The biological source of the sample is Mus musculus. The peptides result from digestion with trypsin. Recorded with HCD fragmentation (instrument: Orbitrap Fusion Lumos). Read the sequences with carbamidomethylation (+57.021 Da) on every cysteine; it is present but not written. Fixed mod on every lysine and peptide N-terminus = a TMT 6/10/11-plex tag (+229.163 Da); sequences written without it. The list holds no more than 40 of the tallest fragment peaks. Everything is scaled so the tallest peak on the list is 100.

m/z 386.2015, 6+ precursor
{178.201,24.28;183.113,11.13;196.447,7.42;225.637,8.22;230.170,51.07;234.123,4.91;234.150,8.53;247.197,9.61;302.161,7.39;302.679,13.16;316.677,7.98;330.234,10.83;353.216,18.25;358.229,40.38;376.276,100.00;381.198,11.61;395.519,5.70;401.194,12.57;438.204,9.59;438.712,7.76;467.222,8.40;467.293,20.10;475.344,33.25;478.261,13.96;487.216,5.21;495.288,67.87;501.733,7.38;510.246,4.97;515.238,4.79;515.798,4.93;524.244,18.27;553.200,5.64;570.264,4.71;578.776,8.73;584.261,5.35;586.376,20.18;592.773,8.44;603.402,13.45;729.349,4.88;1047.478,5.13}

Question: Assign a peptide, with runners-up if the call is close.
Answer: QHHEDGNHQM[Oxidation]LHQVK (0.99)

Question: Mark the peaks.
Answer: whole tag 230.170, b(3)^2 316.677, a(1) 330.234, b(1) 358.229, y(1) 376.276, b(4)^2 381.198, b(8)^3 395.519, b(9)^3 438.204, b(5)^2 438.712, b(6)^2 467.222, a(2) 467.293, y(2) 475.344, b(2)-NH3 478.261, b(10)^3 487.216, b(2) 495.288, b(7)-H2O^2 515.238, b(7)^2 524.244, b(8)-NH3^2 584.261, y(3)-NH3 586.376, b(8)^2 592.773, y(3) 603.402, b(7) 1047.478

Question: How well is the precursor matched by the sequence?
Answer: The error is +0.3 ppm relative to the theoretical m/z of 386.2014.